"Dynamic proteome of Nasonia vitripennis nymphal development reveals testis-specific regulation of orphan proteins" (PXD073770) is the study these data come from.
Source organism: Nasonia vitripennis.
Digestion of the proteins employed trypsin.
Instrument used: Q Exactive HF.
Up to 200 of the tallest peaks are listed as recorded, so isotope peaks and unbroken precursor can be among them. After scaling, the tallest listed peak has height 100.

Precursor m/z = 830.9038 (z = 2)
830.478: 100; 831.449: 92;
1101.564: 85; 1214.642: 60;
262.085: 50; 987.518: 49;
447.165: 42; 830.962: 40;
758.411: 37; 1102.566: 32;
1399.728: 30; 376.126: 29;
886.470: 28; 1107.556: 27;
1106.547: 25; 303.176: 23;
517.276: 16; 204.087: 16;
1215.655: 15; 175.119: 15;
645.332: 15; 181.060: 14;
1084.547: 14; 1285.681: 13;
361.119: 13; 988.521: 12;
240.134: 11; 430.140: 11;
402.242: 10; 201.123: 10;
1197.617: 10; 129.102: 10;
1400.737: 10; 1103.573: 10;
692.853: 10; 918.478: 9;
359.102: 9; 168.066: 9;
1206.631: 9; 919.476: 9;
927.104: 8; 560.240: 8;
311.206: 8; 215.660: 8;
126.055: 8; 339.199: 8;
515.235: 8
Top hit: NM[+15.9949]NALNTQLQDVQR
P(correct): 99%
Modified residues: oxidation on M2
Chemical formula: C66H113N23O25S
Monoisotopic mass: 1659.7999 Da
Bond coverage: 12 of 13
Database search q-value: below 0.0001
Taxon: Nasonia vitripennis
Residues the ladder does not order: N1-M2
Assignments: 175.119 y1, 262.085 b2, 303.176 y2, 359.102 b3-NH3, 376.126 b3, 402.242 y3, 430.140 b4-NH3, 447.165 b4, 517.276 y4, 560.240 b5, 645.332 y5, 758.411 y6, 886.470 y7, 987.518 y8, 988.521 y8 M+1, 1084.547 y9-NH3, 1101.564 y9, 1102.566 y9 M+1, 1103.573 y9 M+2, 1197.617 y10-NH3, 1214.642 y10, 1215.655 y10 M+1, 1285.681 y11, 1399.728 y12, 1400.737 y12 M+1